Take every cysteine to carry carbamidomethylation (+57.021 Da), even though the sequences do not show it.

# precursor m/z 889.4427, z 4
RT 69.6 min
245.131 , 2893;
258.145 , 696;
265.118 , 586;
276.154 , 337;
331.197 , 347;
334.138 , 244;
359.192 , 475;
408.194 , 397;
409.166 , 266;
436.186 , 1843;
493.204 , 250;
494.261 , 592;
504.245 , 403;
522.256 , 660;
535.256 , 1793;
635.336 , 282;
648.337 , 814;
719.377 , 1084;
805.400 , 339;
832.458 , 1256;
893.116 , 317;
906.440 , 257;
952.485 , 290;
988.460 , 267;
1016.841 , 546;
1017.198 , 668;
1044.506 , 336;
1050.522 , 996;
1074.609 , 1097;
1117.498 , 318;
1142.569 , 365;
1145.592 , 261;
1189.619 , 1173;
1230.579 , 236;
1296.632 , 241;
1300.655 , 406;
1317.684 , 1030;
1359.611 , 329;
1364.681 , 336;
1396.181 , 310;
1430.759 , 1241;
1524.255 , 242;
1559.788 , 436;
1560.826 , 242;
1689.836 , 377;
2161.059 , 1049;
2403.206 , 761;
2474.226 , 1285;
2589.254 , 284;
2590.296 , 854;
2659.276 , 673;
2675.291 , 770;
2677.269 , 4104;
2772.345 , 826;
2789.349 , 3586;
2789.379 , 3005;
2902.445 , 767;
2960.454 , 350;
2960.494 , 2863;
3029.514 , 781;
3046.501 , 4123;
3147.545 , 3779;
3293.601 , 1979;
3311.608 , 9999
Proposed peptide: MIYTSGIISDANKEETLEELQDNKLAIVCEK (0.99)
Modifications: only the fixed ones | Molecular formula: C152H252N38O55S2 | Calculated monoisotopic mass: 3553.7532 Da | Intensity explained: 53% | Bond coverage: 20 of 30 | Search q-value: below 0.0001 | From protein: sphingolipid C(9)-methyltransferase (SMACR_02133, A0A8S8ZW78) | Protein's organism: Sordaria macrospora | Precursor neutral mass: 3553.742 Da | Stretches of unproven order: M1-I2, S5-G6, I8-S9, N12-K13, E14-E18, N23-K24, E30-K31
Ion assignments:
276.154 y(2)
436.186 y(3)
535.256 y(4)
648.337 y(5)
719.377 y(6)
832.458 y(7)
1074.609 y(9)
1189.619 y(10)
1317.684 y(11)
1430.759 y(12)
1559.788 y(13)
2161.059 y(18)
2403.206 y(20)
2474.226 y(21)
2589.254 y(22)
2789.379 y(24)
2902.445 y(25)
3046.501 y(27)
3147.545 y(28)
245.131 b(2)
408.194 b(3)
258.145 y(2)-H2O
1300.655 y(11)-NH3
2659.276 y(23)-NH3
2772.345 y(24)-NH3
3029.514 y(27)-NH3
3293.601 y(29)-NH3
265.118 int. YT
359.192 int. TSGI

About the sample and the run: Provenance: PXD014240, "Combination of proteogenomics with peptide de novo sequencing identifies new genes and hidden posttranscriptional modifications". The sample was prepared from Sordaria macrospora. Recorded for this sample: strain: R19027 (wild type); genotype: wild type; genome: PRJNA391581; material: mycelium; time: 7 days; medium: BMM liquid medium; method: trypsin digestion, pH 8. The proteins were cleaved with trypsin.